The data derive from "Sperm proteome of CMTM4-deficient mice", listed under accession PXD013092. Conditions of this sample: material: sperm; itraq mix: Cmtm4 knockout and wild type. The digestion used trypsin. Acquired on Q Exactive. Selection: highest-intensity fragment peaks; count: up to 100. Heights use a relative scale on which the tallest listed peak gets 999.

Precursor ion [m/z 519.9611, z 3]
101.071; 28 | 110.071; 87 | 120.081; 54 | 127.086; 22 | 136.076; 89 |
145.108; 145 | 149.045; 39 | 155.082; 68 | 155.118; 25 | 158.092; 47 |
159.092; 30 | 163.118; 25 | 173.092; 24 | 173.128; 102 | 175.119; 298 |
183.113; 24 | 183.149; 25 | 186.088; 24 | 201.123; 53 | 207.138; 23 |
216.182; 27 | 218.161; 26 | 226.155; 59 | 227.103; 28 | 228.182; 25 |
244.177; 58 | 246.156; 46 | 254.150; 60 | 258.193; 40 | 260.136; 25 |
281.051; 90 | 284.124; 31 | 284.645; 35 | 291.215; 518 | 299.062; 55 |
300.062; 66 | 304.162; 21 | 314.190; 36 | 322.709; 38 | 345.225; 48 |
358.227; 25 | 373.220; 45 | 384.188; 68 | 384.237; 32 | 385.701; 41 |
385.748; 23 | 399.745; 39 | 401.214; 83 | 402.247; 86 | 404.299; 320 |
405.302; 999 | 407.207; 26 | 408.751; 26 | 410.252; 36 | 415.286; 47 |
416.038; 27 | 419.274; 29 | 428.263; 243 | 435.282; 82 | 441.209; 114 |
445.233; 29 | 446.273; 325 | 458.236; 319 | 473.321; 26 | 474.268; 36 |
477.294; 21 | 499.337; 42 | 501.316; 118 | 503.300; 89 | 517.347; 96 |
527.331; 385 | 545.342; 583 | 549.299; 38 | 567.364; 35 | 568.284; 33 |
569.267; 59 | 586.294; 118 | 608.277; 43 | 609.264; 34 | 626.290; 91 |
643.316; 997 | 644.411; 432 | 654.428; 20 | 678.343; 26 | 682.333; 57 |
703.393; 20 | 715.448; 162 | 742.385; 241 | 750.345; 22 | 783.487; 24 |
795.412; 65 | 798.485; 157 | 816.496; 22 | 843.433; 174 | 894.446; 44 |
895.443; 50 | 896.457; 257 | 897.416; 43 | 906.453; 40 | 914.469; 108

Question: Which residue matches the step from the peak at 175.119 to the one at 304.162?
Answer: Measured gap 129.043 versus residue mass 129.043: a match to glutamate (E).

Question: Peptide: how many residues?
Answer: It contains 14 residues.

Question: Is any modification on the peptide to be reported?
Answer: Yes. The peptide carries the following: an iTRAQ 4-plex tag on the N-terminus.

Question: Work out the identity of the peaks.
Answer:
* 175.119 = y1 +R
* 304.162 = y2 +E
* 401.214 = y3 +P
* 458.236 = y4 +G
* 586.294 = y5 +Q
* 643.316 = y6 +G
* 742.385 = y7 +V
* 843.433 = y8 +T
* 914.469 = y9 +A
* 244.177 = b1 +(itraq4)-V
* 345.225 = b2 +T
* 446.273 = b3 +T
* 545.342 = b4 +V
* 644.411 = b5 +V
* 715.448 = b6 +A
* 816.496 = b7 +T
* 158.092 = y1-NH3
* 384.188 = y3-NH3
* 441.209 = y4-NH3
* 568.284 = y5-H2O
* 569.267 = y5-NH3
* 284.645 = y5-H2O^2+
* 626.290 = y6-NH3
* 896.457 = y9-H2O
* 428.263 = b3-H2O
* 527.331 = b4-H2O
* 798.485 = b7-H2O
* 216.182 = a1
* 517.347 = a4
* 127.086 = int GP-CO
* 155.082 = int GP
* 173.092 = int AT
* 173.128 = int TV-CO
* 183.113 = int TV-H2O
* 186.088 = int GQ
* 201.123 = int TV
* 227.103 = int PE
* 284.124 = int GPE
* 101.071 = imm. Q
* 145.108 = tag ion

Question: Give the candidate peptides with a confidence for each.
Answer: (itraq4)-VTTVVATVGQGPER
Chance of being right: 0.99

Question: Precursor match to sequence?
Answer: The m/z should be 519.9621 in theory, so the error is -1.9 ppm.

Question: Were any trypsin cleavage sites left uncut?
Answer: There are none.

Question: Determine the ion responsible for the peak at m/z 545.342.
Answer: mz=545.342; ion=b4; description=the first 4 residues (VTTV), charge 1+